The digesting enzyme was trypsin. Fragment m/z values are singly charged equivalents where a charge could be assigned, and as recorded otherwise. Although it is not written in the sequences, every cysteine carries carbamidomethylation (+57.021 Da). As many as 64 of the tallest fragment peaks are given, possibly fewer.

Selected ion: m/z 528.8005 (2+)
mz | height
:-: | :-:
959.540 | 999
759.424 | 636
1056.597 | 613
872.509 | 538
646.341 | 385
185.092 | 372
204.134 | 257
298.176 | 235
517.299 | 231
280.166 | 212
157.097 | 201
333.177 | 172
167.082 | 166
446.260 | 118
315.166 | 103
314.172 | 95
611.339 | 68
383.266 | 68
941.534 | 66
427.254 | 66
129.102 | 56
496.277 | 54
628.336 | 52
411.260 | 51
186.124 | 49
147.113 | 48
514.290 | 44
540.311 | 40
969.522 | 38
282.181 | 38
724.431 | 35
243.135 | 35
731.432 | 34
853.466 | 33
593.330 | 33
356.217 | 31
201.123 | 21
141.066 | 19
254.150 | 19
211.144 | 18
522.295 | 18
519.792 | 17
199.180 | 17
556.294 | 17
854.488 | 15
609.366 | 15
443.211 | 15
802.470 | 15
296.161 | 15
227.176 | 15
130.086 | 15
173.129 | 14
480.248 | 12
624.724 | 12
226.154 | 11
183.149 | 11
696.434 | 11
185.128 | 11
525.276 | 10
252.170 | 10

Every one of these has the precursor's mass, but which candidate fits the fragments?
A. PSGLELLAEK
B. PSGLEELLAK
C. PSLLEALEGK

PSLLEALEGK (C).

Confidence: very high
Peak labels:
- y1-H2O, 129.102
- y1-NH3, 130.086
- y1, 147.113
- a2, 157.097
- b2-H2O, 167.082
- SL-CO internal, 173.129
- b2, 185.092
- AL internal, 185.128
- y2-H2O, 186.124
- LL-CO internal, 199.180
- SL internal, 201.123
- y2, 204.134
- LL internal, 227.176
- LE internal, 243.135
- b3-H2O, 280.166
- LEA-H2O internal, 296.161
- b3, 298.176
- LEA internal, 314.172
- y3-H2O, 315.166
- y3, 333.177
- LLE internal, 356.217
- a4, 383.266
- b4, 411.260
- LLEA internal, 427.254
- EALE internal, 443.211
- y4, 446.260
- y5, 517.299
- parent-H2O^2, 519.792
- b5-H2O, 522.295
- b6-H2O, 593.330
- b6, 611.339
- y6-H2O, 628.336
- y6, 646.341
- a7, 696.434
- b7, 724.431
- y7, 759.424
- b8, 853.466
- y8, 872.509
- y9-H2O, 941.534
- y9, 959.540
- parent, 1056.597